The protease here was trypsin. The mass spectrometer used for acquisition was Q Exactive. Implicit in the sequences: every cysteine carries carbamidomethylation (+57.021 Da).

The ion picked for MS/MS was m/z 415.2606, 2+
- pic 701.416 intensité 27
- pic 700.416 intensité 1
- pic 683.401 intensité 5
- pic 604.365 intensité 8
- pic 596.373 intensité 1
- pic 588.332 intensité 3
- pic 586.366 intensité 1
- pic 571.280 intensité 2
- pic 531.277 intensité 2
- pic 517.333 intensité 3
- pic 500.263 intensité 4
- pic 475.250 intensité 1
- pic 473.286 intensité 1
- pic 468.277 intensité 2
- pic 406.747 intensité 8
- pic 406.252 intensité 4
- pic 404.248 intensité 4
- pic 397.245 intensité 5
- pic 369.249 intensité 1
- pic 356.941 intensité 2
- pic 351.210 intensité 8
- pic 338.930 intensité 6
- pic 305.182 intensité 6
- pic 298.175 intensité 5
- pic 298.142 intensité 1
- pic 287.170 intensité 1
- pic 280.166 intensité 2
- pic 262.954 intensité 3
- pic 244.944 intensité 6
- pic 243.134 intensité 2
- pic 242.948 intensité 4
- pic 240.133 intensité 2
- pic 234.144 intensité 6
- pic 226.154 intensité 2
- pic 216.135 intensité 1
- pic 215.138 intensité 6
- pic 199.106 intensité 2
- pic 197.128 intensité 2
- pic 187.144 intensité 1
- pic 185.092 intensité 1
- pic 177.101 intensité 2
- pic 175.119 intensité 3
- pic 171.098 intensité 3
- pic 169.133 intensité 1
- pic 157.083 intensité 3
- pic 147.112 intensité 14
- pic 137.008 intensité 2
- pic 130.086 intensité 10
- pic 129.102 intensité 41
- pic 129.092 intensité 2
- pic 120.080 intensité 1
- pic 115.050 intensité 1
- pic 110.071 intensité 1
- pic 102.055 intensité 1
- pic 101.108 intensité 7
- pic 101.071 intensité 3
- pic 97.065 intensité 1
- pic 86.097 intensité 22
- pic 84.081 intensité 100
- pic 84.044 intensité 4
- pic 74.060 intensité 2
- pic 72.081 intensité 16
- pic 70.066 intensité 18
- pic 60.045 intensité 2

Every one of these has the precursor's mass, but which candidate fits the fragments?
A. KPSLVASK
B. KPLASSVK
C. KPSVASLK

Candidate A: KPSLVASK.

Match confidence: high
Matched peaks: 147.11 is y1 | 234.14 is y2 | 305.18 is y3 | 404.25 is y4 | 517.33 is y5 | 604.37 is y6 | 701.42 is y7 | 351.21 is y7^2 | 226.15 is b2 | 596.37 is b6 | 683.40 is b7 | 129.10 is y1-H2O | 130.09 is y1-NH3 | 216.14 is y2-H2O | 287.17 is y3-H2O | 101.11 is a1 | 406.25 is precursor-H2O^2 | 406.75 is precursor-NH3^2 | 185.09 is int PS | 280.17 is int PSL-H2O | 298.18 is int PSL | 397.25 is int PSLV | 468.28 is int PSLVA | 60.05 is imm S | 70.07 is imm P | 72.08 is imm V | 84.08 is imm K-NH3 | 86.10 is imm L/I